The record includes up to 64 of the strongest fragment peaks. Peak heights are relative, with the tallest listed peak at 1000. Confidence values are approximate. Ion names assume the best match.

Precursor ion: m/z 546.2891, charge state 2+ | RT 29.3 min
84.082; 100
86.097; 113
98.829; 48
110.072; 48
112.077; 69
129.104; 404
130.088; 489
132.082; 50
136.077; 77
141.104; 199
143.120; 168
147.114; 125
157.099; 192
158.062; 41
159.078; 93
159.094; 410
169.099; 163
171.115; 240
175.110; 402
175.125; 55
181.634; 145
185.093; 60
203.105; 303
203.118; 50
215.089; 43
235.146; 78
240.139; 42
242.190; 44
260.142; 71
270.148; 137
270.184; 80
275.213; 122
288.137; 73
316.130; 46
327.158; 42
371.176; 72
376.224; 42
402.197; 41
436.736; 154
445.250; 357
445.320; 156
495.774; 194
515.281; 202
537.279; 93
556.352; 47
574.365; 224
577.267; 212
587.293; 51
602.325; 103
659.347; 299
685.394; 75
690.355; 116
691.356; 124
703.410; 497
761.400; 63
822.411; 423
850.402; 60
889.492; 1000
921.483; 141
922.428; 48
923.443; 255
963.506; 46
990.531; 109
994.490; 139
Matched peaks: 147.11 (y1); 376.22 (y4); 602.33 (y6); 659.35 (y7); 822.41 (y8); 921.48 (y9); 171.12 (b2); 270.18 (b3); 129.10 (y1-H2O); 130.09 (y1-NH3); 143.12 (a2); 242.19 (a3); 84.08 (Imm-K-NH3); 136.08 (Imm-Y)
Candidate: AVVYGPEASAK (0.95)
Formula: C49H78N12O16; Precursor mass error: -2.0 ppm; Cleavages seen: 6 of 10; Order not shown by the fragments: A1-V2, P6-E7, A8-A10
Likely interfering peptide: TTWEEGLKK (2+), giving 203.11 (b2); 275.21 (y2); 445.32 (y4); 574.37 (y5); 703.41 (y6); 889.49 (y7)

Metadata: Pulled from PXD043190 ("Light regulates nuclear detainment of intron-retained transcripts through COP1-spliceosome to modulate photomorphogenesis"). Source species: Arabidopsis thaliana. Experimental condition: genotype: DCS2 overexpression (YFP tag); treatment: immunoprecipitation bait DCS2 (YFP tag). The digest was prepared with trypsin. The fragmentation method was HCD, and the measurements were made on Orbitrap Fusion.